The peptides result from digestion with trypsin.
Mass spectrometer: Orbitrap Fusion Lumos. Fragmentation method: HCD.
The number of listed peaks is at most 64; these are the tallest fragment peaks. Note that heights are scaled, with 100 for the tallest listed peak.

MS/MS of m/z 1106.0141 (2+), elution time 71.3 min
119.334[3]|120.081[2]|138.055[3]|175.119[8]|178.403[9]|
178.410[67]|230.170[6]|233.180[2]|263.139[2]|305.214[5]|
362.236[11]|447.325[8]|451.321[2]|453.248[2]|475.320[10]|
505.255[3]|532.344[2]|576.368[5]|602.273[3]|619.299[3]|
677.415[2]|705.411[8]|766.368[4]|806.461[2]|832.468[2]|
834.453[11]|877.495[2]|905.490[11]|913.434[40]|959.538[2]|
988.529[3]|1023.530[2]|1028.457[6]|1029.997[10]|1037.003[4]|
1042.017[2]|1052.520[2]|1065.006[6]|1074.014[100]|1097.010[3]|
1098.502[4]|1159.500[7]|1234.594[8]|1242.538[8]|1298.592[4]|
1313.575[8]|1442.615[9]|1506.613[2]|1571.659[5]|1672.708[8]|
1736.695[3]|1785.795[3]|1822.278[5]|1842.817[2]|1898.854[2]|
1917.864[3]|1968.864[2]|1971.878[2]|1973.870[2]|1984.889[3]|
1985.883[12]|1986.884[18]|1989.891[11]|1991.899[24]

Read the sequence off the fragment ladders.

The precursor's neutral mass is 2210.014 Da, given m/z 1106.0141 and charge 2+.

In the y series, reading runs from the C-terminus and begins at water plus a proton (19.018):
y1 175.119: +156.101 = R
y ion 505.255: +330.136 = a stretch that the mass alone does not identify
y ion 619.299: +114.044 = N
y ion 766.368: +147.069 = F
y ion 913.434: +147.066 = F
y ion 1028.457: +115.023 = D
y ion 1159.500: +131.043 = M
y ion 1506.613: +347.113 = a stretch that the mass alone does not identify
y ion 1736.695: +230.082 = possibly E + T
End of the y ladder to MH+: 474.33 = possibly A + V, or G + L/I, after taking off the terminal +304.21

b ions in order from the N-terminus, measured from a proton (1.007):
b1 362.236: +361.229 = G with the terminal +304.21
b2 475.320: +113.084 = L/I
b3 576.368: +101.048 = T
b4 705.411: +129.043 = E
b5 834.453: +129.042 = E
b6 905.490: +71.037 = A
b7 1052.520: +147.030 = M(+15.99)
b9 1298.592: +246.072 = possibly D + M

From these steps alone: [+304.2071]-GLTEEAM[+15.9949]MDFFN[330.136 Da]R. Any L could be I.

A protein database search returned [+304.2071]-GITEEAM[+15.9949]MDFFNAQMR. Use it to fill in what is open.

AQM weighs 330.136, for the gap of 330.136.
Its calculated mass is 2210.013 Da, and the precursor gives 2210.014.

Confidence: confident, 99%
Peaks accounted for: y1 at 175.119, y4 at 505.255, y5 at 619.299, y6 at 766.368, y7 at 913.434, y8 at 1028.457, y9 at 1159.500, y12 at 1506.613, y14 at 1736.695, b1 at 362.236, b2 at 475.320, b3 at 576.368, b4 at 705.411, b5 at 834.453, b6 at 905.490, b7 at 1052.520, b9 at 1298.592, y5-NH3 at 602.273, y10-CH4SO at 1242.538, y11-CH4SO at 1313.575, y12-CH4SO at 1442.615, y13-CH4SO at 1571.659, y14-CH4SO at 1672.708, y15-CH4SO at 1785.795, b7-CH4SO at 988.529, b9-CH4SO at 1234.594, a2 at 447.325, a4 at 677.415, a5 at 806.461, a6 at 877.495, prec-CH4SO^2 at 1074.014, prec-H2O^2 at 1097.010, Imm-F at 120.081, whole tag at 305.214